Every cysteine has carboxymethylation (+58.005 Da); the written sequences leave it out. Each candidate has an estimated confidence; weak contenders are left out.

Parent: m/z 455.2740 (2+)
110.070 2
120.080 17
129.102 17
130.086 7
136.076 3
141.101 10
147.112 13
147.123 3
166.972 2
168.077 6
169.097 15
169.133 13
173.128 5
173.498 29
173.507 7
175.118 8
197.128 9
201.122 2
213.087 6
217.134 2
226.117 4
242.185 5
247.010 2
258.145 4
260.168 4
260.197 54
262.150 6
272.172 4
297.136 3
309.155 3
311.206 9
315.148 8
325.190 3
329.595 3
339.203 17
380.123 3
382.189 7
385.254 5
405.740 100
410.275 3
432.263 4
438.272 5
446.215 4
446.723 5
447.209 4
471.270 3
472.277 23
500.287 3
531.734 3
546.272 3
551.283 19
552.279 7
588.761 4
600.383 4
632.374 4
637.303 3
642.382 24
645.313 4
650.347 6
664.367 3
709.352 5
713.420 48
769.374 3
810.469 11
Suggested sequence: VPAGLPDLK, probability 0.99
Elemental formula: C42H72N10O12
Error: +0.4 ppm
Neutral mass: 908.533 Da
Order not shown by the fragments: P6-D7
Peak identities: 129.102 [y1-H2O], 130.086 [y1-NH3], 141.101 [PA-CO internal], 147.112 [y1], 169.097 [PA internal], 169.133 [a2], 197.128 [b2], 213.087 [PD internal], 226.117 [PAG internal], 242.185 [y2-H2O], 260.197 [y2], 325.190 [b4], 339.203 [PAGL internal], 405.740 [y8(2+)], 410.275 [a5], 438.272 [b5], 472.277 [y4], 551.283 [PAGLPD internal], 642.382 [y6], 650.347 [b7], 713.420 [y7], 810.469 [y8]

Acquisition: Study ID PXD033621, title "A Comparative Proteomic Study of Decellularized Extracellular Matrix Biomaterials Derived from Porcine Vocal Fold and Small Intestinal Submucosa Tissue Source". The sample was taken from Sus scrofa. Conditions of this sample: material: vocal fold; treatment: native (not decellularized). The sample was digested using trypsin. Source instrument: Orbitrap Fusion.